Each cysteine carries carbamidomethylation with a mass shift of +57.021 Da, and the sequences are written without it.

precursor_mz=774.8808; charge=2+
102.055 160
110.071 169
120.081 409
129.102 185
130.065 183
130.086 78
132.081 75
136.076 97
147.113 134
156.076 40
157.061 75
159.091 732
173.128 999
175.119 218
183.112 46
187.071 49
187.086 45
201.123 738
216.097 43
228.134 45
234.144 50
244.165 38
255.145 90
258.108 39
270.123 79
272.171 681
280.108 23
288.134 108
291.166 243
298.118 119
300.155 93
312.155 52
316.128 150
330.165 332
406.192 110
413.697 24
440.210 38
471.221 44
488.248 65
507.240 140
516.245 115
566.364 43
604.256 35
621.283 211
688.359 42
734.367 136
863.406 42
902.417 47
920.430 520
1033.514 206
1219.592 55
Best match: SLEWIGEINTDGSK
Certainty: confident
Modifications: none | Elemental formula: C67H105N17O25 | Precursor error: +0.2 ppm | Cleavages seen: 12 of 13 | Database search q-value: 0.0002 | Measured neutral mass: 1547.747 Da | Residues the ladder does not order: S1-L2
Marked peaks: y1 +K (147.113), y2 +S (234.144), y3 +G (291.166), y4 +D (406.192), y5 +T (507.240), y6 +N (621.283), y7 +I (734.367), y8 +E (863.406), y9 +G (920.430), y10 +I (1033.514), y11 +W (1219.592), b2 +SL (201.123), b3 +E (330.165), b4 +W (516.245), y1-H2O (129.102), y1-NH3 (130.086), y6-NH3 (604.256), y9-H2O (902.417), b2-H2O (183.112), b3-H2O (312.155), a2 (173.128), a4 (488.248), int GE (187.071), int NT (216.097), int IN (228.134), int EW-CO (288.134), int EW-H2O (298.118), int IGE (300.155), int EW (316.128), E immonium (102.055), W immonium (159.091)

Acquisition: In terms of species, the sample is from Rattus norvegicus. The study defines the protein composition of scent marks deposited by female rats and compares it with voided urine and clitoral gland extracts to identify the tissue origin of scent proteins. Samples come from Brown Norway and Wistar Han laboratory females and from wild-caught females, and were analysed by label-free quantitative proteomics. Recorded for this sample: method: nanoLC-MS/MS, data-dependent acquisition, label-free. The digestion used trypsin.